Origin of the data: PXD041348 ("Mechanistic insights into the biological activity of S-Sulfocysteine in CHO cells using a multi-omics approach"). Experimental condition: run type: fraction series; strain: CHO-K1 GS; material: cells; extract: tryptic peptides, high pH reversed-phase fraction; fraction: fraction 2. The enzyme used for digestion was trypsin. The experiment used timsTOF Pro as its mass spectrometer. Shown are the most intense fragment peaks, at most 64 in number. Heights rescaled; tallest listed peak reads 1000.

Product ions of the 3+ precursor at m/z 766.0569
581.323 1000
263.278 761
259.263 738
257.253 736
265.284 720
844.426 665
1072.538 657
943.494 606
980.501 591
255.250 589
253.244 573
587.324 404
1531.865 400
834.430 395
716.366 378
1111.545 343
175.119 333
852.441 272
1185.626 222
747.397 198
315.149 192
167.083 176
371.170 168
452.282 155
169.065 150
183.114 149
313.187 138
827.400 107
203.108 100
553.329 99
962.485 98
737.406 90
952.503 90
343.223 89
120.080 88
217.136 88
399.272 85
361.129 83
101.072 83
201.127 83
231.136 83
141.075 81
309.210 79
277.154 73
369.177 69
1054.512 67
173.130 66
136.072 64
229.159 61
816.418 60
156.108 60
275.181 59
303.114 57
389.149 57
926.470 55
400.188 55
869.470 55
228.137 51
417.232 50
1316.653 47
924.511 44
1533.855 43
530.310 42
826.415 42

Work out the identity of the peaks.
175.119: y1, 530.310: y4, 587.324: y5, 716.366: y6, 844.426: y7, 943.494: y8, 1072.538: y9, 1185.626: y10, 1316.653: y11, 452.282: b1, 581.323: b2, 852.441: b5, 980.501: b6, 1111.545: b7, 826.415: y7-H2O, 827.400: y7-NH3, 926.470: y8-NH3, 747.397: b4-H2O, 834.430: b5-H2O, 962.485: b6-H2O, 553.329: a2, 952.503: a6, 101.072: immonium Q, 120.080: immonium F

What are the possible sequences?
{"(+304.21)-FEPSSQMIEVQEGQNLR": "99%"}

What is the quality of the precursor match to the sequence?
Against the calculated m/z of 766.0569, the error is -0.1 ppm.

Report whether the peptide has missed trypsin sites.
None were missed.

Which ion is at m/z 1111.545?
m/z 1111.545 is labelled b7, which refers to the first 7 residues (FEPSSQM), charge 1+.

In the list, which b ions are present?
b1, b2, b5, b6 and b7.